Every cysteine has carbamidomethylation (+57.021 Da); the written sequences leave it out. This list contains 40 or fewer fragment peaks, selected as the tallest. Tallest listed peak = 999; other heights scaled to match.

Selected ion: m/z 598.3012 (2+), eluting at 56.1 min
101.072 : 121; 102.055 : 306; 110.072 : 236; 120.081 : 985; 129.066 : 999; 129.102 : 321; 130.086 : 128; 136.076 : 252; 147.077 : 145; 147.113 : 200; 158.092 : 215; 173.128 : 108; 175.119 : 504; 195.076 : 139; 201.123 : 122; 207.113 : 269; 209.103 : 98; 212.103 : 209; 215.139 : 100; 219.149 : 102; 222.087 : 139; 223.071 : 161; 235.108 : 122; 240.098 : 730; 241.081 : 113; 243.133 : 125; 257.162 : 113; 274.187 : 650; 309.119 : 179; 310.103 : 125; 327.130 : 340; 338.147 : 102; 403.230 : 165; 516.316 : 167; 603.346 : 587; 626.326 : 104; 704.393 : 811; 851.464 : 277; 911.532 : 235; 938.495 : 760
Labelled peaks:
175.12  y(1)
274.19  y(2)
403.23  y(3)
516.32  y(4)
603.35  y(5)
704.39  y(6)
851.46  y(7)
938.50  y(8)
158.09  y(1)-NH3
257.16  y(2)-NH3
240.10  b(2)-H2O
241.08  b(2)-NH3
327.13  b(3)-H2O
102.06  a(1)
173.13  internal SL-CO
201.12  internal SL
207.11  internal SF-CO
215.14  internal LE-CO
235.11  internal SF
243.13  internal LE
101.07  imm(Q)
120.08  imm(F)
Potential peptides:
* EQSFTSLEVR	very strong
Molecular formula: C51H82N14O19
Monoisotopic mass: 1194.5881 Da
Mass error: -0.2 ppm
Precursor neutral mass: 1194.588 Da
Residues whose order the peaks leave open: E1-Q2

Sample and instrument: The origin of the sample is Homo sapiens. Experimental condition: strain: primary human umbilical vein endothelial cells (HUVEC); material: cells; extract: nuclear protein fraction; treatment: untreated control; method: Q Exactive, data-dependent label-free. Fragmentation technique: HCD.